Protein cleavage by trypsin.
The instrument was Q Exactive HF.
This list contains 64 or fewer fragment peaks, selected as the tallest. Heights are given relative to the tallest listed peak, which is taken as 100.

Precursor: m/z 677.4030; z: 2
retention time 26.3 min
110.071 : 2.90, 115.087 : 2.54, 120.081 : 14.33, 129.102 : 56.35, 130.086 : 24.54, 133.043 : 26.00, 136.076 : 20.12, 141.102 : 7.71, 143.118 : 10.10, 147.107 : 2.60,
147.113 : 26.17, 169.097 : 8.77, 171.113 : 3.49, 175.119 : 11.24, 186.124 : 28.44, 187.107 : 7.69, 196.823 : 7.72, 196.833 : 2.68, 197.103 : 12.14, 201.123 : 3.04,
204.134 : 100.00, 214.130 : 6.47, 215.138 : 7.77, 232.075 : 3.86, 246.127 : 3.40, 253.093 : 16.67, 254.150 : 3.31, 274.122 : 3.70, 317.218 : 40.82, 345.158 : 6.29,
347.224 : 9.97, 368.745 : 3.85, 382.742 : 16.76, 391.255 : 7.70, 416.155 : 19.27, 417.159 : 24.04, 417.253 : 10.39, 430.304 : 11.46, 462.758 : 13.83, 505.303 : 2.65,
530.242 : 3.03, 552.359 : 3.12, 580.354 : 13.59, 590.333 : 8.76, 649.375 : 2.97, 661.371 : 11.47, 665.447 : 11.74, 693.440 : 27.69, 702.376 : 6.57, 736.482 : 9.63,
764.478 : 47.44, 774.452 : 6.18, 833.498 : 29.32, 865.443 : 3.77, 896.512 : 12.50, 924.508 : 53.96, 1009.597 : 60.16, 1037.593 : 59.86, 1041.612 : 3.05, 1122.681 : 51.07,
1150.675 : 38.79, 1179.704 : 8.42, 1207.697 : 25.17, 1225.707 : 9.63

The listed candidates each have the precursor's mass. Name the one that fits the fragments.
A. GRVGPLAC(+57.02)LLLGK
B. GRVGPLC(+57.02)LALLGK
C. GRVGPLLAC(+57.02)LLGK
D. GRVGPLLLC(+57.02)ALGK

It's C: GRVGPLLAC(+57.02)LLGK.

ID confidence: 99%
Labelled peaks: 129.10 (y1-H2O), 130.09 (y1-NH3), 133.04 (immonium C(cam)), 143.12 (internal LG-CO), 147.11 (y1), 171.11 (internal LG), 186.12 (y2-H2O), 187.11 (y2-NH3), 197.10 (b2-NH3), 204.13 (y2), 214.13 (b2), 232.08 (internal AC(+57.02)), 246.13 (internal C(+57.02)L-CO), 254.15 (internal VGP), 274.12 (internal C(+57.02)L), 317.22 (y3), 345.16 (internal LAC(+57.02)), 347.22 (b7(2+)), 382.74 (b8(2+)), 430.30 (y4), 462.76 (b9(2+)), 552.36 (a6), 580.35 (b6), 590.33 (y5), 661.37 (y6), 665.45 (a7), 693.44 (b7), 736.48 (a8), 764.48 (b8), 774.45 (y7), 896.51 (a9), 924.51 (b9), 1009.60 (a10), 1037.59 (b10), 1041.61 (y10), 1122.68 (a11), 1150.68 (b11), 1179.70 (a12), 1207.70 (b12)